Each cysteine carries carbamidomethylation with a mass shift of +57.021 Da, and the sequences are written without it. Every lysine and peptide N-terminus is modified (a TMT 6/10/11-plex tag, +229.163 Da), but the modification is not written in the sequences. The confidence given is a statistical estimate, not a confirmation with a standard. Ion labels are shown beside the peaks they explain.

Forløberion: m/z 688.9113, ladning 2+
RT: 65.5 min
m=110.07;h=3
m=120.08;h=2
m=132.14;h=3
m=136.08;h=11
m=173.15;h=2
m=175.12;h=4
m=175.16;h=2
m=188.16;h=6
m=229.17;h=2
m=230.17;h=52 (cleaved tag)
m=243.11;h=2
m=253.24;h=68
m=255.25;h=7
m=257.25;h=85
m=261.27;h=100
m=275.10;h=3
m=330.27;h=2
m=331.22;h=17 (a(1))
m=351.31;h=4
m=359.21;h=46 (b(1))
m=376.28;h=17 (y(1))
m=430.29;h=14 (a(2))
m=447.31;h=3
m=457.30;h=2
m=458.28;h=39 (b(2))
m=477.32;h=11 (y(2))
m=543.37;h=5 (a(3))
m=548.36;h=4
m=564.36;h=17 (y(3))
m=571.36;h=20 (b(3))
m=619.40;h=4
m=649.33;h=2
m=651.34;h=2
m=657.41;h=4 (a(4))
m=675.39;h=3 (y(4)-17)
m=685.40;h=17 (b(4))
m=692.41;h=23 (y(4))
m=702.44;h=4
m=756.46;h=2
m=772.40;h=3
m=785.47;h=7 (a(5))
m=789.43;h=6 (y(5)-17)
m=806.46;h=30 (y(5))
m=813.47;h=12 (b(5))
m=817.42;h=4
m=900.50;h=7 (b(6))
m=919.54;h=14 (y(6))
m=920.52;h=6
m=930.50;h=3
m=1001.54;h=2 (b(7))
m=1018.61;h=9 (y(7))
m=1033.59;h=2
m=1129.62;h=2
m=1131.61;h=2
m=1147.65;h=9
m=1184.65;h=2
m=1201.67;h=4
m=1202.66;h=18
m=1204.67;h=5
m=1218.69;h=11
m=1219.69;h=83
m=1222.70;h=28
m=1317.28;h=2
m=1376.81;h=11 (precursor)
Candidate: EVINQSTK (confident)
Modifications: only the fixed ones | Elemental formula: C54[13C]8H107N13[15N]2O19 | Calculated monoisotopic mass: 1375.8077 Da | Matched intensity: 43% | Cleavages seen: 7 of 7 | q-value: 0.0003 | Protein: Talin (MGAL_10B081162, A0A8B6F0P5) | Stretches of unproven order: none

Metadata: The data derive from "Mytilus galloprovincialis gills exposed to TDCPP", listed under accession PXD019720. The sample under study is from Mytilus galloprovincialis. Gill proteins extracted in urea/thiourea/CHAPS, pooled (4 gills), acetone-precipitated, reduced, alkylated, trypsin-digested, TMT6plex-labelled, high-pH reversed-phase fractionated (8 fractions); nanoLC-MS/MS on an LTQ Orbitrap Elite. Recorded for this sample: run type: fraction series; material: gills; mixed conditions: control, solvent control (acetone) and TDCPP 10 µg/L at 7 and 28 days; extract: high pH reversed-phase peptide fraction; fraction: fraction 4. Digestion enzyme: trypsin. Data were collected on LTQ Orbitrap Elite.